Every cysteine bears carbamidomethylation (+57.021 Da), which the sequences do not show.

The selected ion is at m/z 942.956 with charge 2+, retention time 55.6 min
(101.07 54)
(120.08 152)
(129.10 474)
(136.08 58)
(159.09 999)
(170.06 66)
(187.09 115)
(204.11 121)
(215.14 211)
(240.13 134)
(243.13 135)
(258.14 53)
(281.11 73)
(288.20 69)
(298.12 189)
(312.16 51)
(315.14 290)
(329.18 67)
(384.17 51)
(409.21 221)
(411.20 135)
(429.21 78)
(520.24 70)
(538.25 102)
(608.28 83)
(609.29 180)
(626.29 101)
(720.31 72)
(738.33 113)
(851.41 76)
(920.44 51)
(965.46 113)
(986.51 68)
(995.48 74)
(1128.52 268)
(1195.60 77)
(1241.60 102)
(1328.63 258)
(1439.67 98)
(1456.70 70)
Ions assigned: {"281.11": "y2 +FD", "409.21": "y3 +K", "538.25": "y4 +E", "609.29": "y5 +A", "738.33": "y6 +E", "851.41": "y7 +L", "965.46": "y8 +N", "1128.52": "y9 +Y", "1241.60": "y10 +I", "1328.63": "y11 +S", "1456.70": "y12 +Q", "243.13": "b2 +EL", "429.21": "b3 +W", "520.24": "y4-H2O", "720.31": "y6-H2O", "1439.67": "y12-NH3", "411.20": "b3-H2O", "626.29": "b5-H2O", "215.14": "a2", "240.13": "EK-H2O internal", "258.14": "EK internal", "315.14": "WQ internal", "329.18": "QSI internal", "101.07": "imm. Q", "120.08": "imm. F", "136.08": "imm. Y", "159.09": "imm. W"}
Plausible peptides: {"ELWQSIYNLEAEKFD": "high, 99%"}
Modifications: none
Theoretical neutral mass: 1883.8941 Da
Protein match: Troponin T, cardiac muscle (TNNT2, P45379)
Species: Homo sapiens
Neutral mass: 1883.897 Da
Termini: one end was not made by the enzyme

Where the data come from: Taxonomy: Homo sapiens. Conditions of this sample: material: right atrium biopsy; clinical group: mitral valve regurgitation; fraction: 9. enzyme=trypsin. These are HCD spectra acquired on Q Exactive.